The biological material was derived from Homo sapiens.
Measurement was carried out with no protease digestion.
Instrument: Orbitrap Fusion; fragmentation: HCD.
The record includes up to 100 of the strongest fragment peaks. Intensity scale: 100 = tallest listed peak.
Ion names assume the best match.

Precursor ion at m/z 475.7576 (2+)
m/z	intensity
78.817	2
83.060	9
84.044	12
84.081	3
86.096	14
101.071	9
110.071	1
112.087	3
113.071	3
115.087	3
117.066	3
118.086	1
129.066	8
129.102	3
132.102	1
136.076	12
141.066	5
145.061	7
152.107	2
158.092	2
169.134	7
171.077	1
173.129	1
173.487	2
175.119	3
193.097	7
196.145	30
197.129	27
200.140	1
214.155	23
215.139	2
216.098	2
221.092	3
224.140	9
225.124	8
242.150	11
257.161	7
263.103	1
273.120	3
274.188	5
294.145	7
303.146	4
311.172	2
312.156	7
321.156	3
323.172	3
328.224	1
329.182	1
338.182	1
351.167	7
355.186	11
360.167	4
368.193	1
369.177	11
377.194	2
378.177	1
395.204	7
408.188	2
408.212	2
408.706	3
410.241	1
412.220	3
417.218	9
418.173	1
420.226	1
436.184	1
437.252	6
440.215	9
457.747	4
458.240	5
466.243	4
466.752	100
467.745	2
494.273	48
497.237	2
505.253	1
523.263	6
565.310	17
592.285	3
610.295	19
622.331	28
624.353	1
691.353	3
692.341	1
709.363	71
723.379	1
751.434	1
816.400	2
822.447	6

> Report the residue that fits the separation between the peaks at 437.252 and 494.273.
A residue mass of 57.021, that of glycine (G), matches the observed gap of 57.021.

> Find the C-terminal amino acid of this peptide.
Valine (V)

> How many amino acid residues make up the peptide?
The peptide is 9 residues long.

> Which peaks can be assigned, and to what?
* 118.086 = y1
* 274.188 = y2
* 437.252 = y3
* 494.273 = y4
* 565.310 = y5
* 622.331 = y6
* 709.363 = y7
* 355.186 = y7++
* 822.447 = y8
* 242.150 = b2
* 329.182 = b3
* 417.218 = b8++
* 257.161 = y2-NH3
* 420.226 = y3-NH3
* 691.353 = y7-H2O
* 692.341 = y7-NH3
* 224.140 = b2-H2O
* 225.124 = b2-NH3
* 311.172 = b3-H2O
* 312.156 = b3-NH3
* 368.193 = b4-H2O
* 369.177 = b4-NH3
* 440.215 = b5-NH3
* 497.237 = b6-NH3
* 816.400 = b8-NH3
* 408.212 = b8-H2O++
* 408.706 = b8-NH3++
* 101.071 = a1
* 214.155 = a2
* 466.752 = parent-H2O++
* 117.066 = int(SG-CO)
* 129.066 = int(GA)
* 145.061 = int(SG)
* 193.097 = int(GY-CO)
* 216.098 = int(SGA)
* 221.092 = int(GY)
* 273.120 = int(SGAG)
* 377.194 = int(GYR)
* 84.044 = imm(Q-NH3)
* 86.096 = imm(L/I)
* 112.087 = imm(R-NH3)
* 136.076 = imm(Y)

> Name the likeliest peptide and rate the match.
QLSGAGYRV
Confidence in the match: 99%

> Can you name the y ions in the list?
y1, y2, y3, y4, y5, y6, y7 and y8.

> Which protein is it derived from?
EP300-interacting inhibitor of differentiation 1 (EID1, Q9Y6B2), residues 116 to 124.